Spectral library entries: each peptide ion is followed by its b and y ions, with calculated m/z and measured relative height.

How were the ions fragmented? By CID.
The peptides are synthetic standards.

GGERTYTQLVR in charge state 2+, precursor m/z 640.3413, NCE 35
518.799[100] <y8 2+>
1105.564[89] <b10>
880.489[88] <y7>
1006.495[59] <b9>
779.441[50] <y6>
893.411[37] <b8>
616.378[34] <y5>
400.194[19] <b4>
515.330[19] <y4>
387.271[12] <y3>
503.751[11] <b9 2+>
664.305[9] <b6>
765.353[9] <b7>
274.187[8] <y2>
501.242[8] <b5>
383.180[7] <b7 2+>
447.209[7] <b8 2+>
583.320[7] <y9 2+>
251.124[4] <b5 2+>
611.831[3] <y10 2+>
244.093[3] <b3>
553.285[2] <b10 2+>
332.656[1] <b6 2+>
1036.590[1] <y8>
390.224[1] <y6 2+>

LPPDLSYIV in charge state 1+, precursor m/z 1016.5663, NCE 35
899.487[100] <b8>
786.403[45] <b7>
903.482[17] <y8>
423.224[17] <b4>
536.308[8] <b5>
806.429[6] <y7>
623.340[6] <b6>
594.350[1] <y5>
481.266[1] <y4>
308.197[1] <b3>
394.234[1] <y3>

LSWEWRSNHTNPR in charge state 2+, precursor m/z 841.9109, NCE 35
584.292[100] <y9 2+>
825.396[50] <y7>
1411.650[18] <b11>
624.321[15] <y5>
487.262[12] <y4>
706.329[12] <b11 2+>
738.364[11] <y6>
272.172[10] <y2>
1059.501[10] <b8>
858.426[10] <b6>
386.215[7] <y3>
1196.560[6] <b9>
785.369[5] <y12 2+>
1508.703[4] <b12>
649.307[3] <b10 2+>
741.853[3] <y11 2+>
945.458[3] <b7>
1297.607[3] <b10>
516.245[3] <b4>
491.252[2] <y8 2+>
702.325[2] <b5>
648.813[2] <y10 2+>
981.497[2] <y8>
387.203[2] <b3>
598.783[2] <b9 2+>
473.233[1] <b7 2+>
1482.698[1] <y11>
1167.577[1] <y9>
413.202[1] <y7 2+>
1296.619[1] <y10>
530.254[1] <b8 2+>

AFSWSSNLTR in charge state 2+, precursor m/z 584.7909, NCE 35
950.469[100] <y8>
677.358[96] <y6>
475.738[51] <y8 2+>
863.437[42] <y7>
219.113[22] <b2>
276.167[21] <y2>
306.145[19] <b3>
492.224[18] <b4>
590.326[18] <y5>
389.251[18] <y3>
549.272[14] <y9 2+>
893.415[13] <b8>
503.294[12] <y4>
780.331[10] <b7>
994.463[8] <b9>
432.222[4] <y7 2+>
175.119[3] <y1>
666.288[3] <b6>
339.182[1] <y6 2+>
1097.537[1] <y9>

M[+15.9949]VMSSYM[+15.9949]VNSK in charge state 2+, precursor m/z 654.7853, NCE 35
1062.459[100] <y9>
931.419[91] <y8>
378.152[43] <b3>
247.111[28] <b2>
844.387[27] <y7>
757.355[22] <y6>
348.188[14] <y3>
961.383[13] <b8>
447.256[12] <y4>
594.292[10] <y5>
1075.426[8] <b9>
465.184[8] <b4>
531.733[7] <y9 2+>
862.314[6] <b7>
1162.458[4] <b10>
1161.528[4] <y10>
379.181[4] <y6 2+>
234.145[3] <y2>
715.279[3] <b6>
552.216[3] <b5>
466.213[1] <y8 2+>

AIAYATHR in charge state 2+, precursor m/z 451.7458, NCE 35
359.685[100] <y6 2+>
718.363[89] <y6>
647.326[44] <y5>
484.263[43] <y4>
185.128[24] <b2>
256.166[20] <b3>
413.226[20] <y3>
416.227[15] <y7 2+>
324.167[10] <y5 2+>
419.229[9] <b4>
175.119[8] <y1>
312.178[7] <y2>
728.373[5] <b7>
490.266[3] <b5>
591.314[2] <b6>
242.635[2] <y4 2+>

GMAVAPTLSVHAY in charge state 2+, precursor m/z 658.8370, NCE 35
887.462[100] <y8>
958.499[54] <y9>
430.212[29] <b5>
359.175[11] <b4>
260.106[11] <b3>
576.278[11] <y5>
564.806[9] <y11 2+>
1057.568[8] <y10>
741.396[8] <b8>
444.235[5] <y8 2+>
390.177[4] <y3>
479.753[3] <y9 2+>
630.326[3] <y12 2+>
568.300[3] <b12 2+>
927.497[3] <b10>
1128.605[3] <y11>
689.362[3] <y6>
628.312[2] <b7>
529.287[2] <y10 2+>
489.246[2] <y4>
828.428[2] <b9>
790.409[2] <y7>
527.265[1] <b6>
1064.556[1] <b11>
189.069[1] <b2>
1135.593[1] <b12>
532.781[1] <b11 2+>
253.118[1] <y2>
345.184[1] <y6 2+>

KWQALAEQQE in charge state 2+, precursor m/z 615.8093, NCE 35
627.361[100] <b5>
698.398[93] <b6>
604.257[77] <y5>
533.220[51] <y4>
542.283[46] <b9 2+>
827.441[46] <b7>
955.500[45] <b8>
788.378[26] <y7>
514.277[22] <b4>
443.240[19] <b3>
717.341[19] <y6>
404.178[16] <y3>
276.119[15] <y2>
1083.558[11] <b9>
916.437[7] <y8>
478.253[7] <b8 2+>
315.182[7] <b2>
414.224[2] <b7 2+>
1102.516[2] <y9>
349.703[1] <b6 2+>
314.184[1] <b5 2+>

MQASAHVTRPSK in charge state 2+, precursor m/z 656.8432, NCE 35
982.489[100] <b9>
982.543[100] <y9>
824.474[90] <y7>
588.346[73] <y5>
527.294[71] <y10 2+>
687.415[56] <y6>
331.143[55] <b3>
331.198[55] <y3>
1053.580[47] <y10>
725.340[46] <b7>
626.271[38] <b6>
895.511[33] <y8>
491.775[27] <y9 2+>
583.790[23] <b11 2+>
487.299[22] <y4>
260.106[20] <b2>
826.388[18] <b8>
489.213[12] <b5>
591.323[12] <y11 2+>
1181.639[4] <y11>
418.175[3] <b4>
540.274[3] <b10 2+>
1166.573[2] <b11>
234.145[2] <y2>
448.259[1] <y8 2+>

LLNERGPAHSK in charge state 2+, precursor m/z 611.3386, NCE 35
538.286[100] <b10 2+>
988.532[76] <b9>
851.473[67] <b8>
539.294[67] <y5>
596.315[57] <y6>
494.770[53] <b9 2+>
498.254[52] <y9 2+>
554.797[41] <y10 2+>
1075.564[31] <b10>
371.204[21] <y3>
234.145[21] <y2>
626.362[19] <b5>
995.502[17] <y9>
752.416[15] <y7>
470.261[11] <b4>
683.383[10] <b6>
227.175[8] <b2>
313.685[8] <b5 2+>
780.436[8] <b7>
341.218[7] <b3>
881.459[7] <y8>
441.233[6] <y8 2+>
442.241[6] <y4>
426.240[3] <b8 2+>
342.195[1] <b6 2+>

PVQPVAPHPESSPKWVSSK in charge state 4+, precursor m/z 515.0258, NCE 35
578.305[100] <y16 3+>
616.320[48] <y11 2+>
733.375[20] <y13 2+>
489.253[18] <y13 3+>
325.187[17] <b3>
768.894[17] <y14 2+>
620.992[14] <y17 3+>
579.642[13] <b16 3+>
413.732[12] <b8 2+>
197.128[11] <b2>
637.664[10] <b18 3+>
608.653[9] <b17 3+>
662.338[9] <b13 2+>
606.325[8] <y5>
416.240[8] <y7 2+>
484.593[8] <b14 3+>
654.014[7] <y18 3+>
420.245[6] <y4>
546.619[6] <b15 3+>
592.345[6] <b6>
684.849[6] <y12 2+>
689.398[5] <b7>
422.240[5] <b4>
734.420[4] <y6>
726.386[4] <b14 2+>
570.296[4] <b11 2+>
545.954[3] <y15 3+>
306.840[3] <y8 3+>
411.215[3] <y11 3+>
818.428[3] <y15 2+>
826.457[3] <b8>
831.472[2] <y7>
819.425[2] <b15 2+>
321.177[2] <y3>
567.793[2] <y10 2+>
521.308[1] <b5>
868.960[1] <b16 2+>
234.145[1] <y2>
245.478[1] <y6 3+>
955.992[1] <b18 2+>
335.850[1] <y9 3+>
1231.632[1] <y11>
923.510[1] <b9>
918.504[1] <y8>
912.476[1] <b17 2+>
147.113[1] <y1>
1134.579[1] <y10>